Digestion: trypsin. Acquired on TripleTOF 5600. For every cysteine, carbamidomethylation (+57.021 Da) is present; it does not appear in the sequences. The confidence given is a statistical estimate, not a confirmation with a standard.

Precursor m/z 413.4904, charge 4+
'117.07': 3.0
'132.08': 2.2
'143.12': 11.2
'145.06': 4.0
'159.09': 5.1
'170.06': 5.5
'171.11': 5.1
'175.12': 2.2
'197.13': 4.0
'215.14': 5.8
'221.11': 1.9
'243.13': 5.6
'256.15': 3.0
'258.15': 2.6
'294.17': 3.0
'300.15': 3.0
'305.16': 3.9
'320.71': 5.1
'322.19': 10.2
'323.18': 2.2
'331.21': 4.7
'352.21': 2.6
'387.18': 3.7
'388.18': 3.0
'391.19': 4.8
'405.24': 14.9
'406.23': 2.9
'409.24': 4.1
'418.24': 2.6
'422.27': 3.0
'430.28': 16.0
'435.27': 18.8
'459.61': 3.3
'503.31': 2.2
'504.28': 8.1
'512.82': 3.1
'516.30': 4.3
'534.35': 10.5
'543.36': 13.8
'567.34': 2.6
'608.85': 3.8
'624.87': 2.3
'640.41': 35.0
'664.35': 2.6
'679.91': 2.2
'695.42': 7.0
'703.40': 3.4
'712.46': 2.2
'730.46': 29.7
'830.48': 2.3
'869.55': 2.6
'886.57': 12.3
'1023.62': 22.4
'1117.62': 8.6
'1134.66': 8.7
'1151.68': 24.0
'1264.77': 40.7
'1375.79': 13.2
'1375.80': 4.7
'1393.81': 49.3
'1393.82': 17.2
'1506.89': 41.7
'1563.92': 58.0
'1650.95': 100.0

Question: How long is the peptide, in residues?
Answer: Residues: 14.

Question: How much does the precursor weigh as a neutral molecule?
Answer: Applying (m/z − 1.00728) × 4 yields 1649.932 Da.

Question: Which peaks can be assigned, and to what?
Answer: parent = 1650.95, y13 = 1563.92, y11 = 1393.81, y12 = 1506.89, y10 = 1264.77, y6 = 730.46, y9 = 1151.68, y8 = 1023.62, y3 = 435.27, y11-H2O = 1375.79, y7 = 886.57, int(GL-CO) = 143.12, y4 = 534.35, y2 = 322.19, y9-NH3 = 1134.66, b10 = 1117.62, int(GL) = 171.11, parent-NH3++++ = 409.24, b2 = 145.06, int(PV) = 197.13, y2-NH3 = 305.16, b11++ = 608.85, b4 = 387.18, y10+++ = 422.27, a2 = 117.07, int(HR) = 294.17, b11+++ = 406.23, y3-NH3 = 418.24, b3 = 258.15, y1 = 175.12

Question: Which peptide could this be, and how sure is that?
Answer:
1) SGLELQHRPVVLFR	confident

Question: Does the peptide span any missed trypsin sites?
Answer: Zero.

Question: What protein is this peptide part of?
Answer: Epididymis-specific alpha-mannosidase (MAN2B2, Q28949), residues 823 to 836 (other genes whose proteins hold it: 3).

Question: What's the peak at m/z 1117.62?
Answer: mz=1117.62; ion=b10; description=the first 10 residues (SGLELQHRPV), charge 1+

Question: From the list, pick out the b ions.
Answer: b2, b3, b4, b10 and b11.